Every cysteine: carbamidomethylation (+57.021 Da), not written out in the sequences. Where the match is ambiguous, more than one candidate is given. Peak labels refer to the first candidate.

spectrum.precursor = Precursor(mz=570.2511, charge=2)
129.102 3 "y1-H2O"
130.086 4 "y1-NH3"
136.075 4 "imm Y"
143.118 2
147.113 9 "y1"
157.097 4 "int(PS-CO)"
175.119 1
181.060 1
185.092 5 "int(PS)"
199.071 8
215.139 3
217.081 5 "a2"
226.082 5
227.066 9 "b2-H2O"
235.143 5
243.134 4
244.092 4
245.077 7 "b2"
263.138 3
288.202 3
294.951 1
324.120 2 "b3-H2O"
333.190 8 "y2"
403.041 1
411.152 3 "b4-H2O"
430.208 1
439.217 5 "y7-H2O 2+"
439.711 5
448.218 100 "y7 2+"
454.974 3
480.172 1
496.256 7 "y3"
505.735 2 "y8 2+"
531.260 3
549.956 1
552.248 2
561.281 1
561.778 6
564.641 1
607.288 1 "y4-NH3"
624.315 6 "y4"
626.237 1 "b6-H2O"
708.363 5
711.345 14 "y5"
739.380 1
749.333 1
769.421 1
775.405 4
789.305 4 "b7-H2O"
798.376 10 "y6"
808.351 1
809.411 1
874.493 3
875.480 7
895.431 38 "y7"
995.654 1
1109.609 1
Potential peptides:
- EN(deam)PSSQYWK | secure
Elemental formula: C51H70N12O18
Matched intensity: 73%
Bonds covered: 8 of 8
Protein match: Geminin (GMNN, O75496)
Residues: 92-100
Neutral mass: 1138.488 Da
Order not shown by the fragments: none

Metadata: Sample species: Homo sapiens. Digestion protease: trypsin. These are HCD spectra.